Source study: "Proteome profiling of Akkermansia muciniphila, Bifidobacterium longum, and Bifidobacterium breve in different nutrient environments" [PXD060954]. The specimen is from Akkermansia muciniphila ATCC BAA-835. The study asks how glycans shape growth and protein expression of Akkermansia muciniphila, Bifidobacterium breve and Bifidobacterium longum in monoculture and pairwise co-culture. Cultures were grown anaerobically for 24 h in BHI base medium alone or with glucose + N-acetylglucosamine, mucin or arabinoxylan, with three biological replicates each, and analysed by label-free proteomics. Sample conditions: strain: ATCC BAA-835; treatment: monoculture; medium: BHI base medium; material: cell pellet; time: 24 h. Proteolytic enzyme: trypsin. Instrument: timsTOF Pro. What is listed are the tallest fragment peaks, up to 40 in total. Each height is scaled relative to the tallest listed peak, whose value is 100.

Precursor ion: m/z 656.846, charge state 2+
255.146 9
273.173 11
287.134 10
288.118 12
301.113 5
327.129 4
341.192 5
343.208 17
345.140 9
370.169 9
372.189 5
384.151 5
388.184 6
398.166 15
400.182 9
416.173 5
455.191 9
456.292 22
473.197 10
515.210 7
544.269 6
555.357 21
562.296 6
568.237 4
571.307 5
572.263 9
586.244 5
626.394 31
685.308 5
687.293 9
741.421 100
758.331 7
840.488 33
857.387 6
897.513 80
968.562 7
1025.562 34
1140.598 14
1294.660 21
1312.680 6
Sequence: TADGAGVDAVIAPR (very high, 99%)
Bond coverage: 10 of 13 | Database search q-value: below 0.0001 | Order not fixed by the main ion series: T1-A2, A12-R14
Labelled peaks: 255.146 is y2-NH3+, 288.118 is b3+, 301.113 is DGAG internal, 327.129 is b4-H2O+, 343.208 is y3+, 345.140 is b4+, 398.166 is b5-H2O+, 416.173 is b5+, 455.191 is b6-H2O+, 456.292 is y4+, 473.197 is b6+, 544.269 is a7+, 555.357 is y5+, 562.296 is y12-NH3++, 572.263 is b7+, 626.394 is y6+, 687.293 is b8+, 741.421 is y7+, 758.331 is b9+, 840.488 is y8+, 857.387 is b10+, 897.513 is y9+, 968.562 is y10+, 1025.562 is y11+, 1140.598 is y12+, 1312.680 is prec+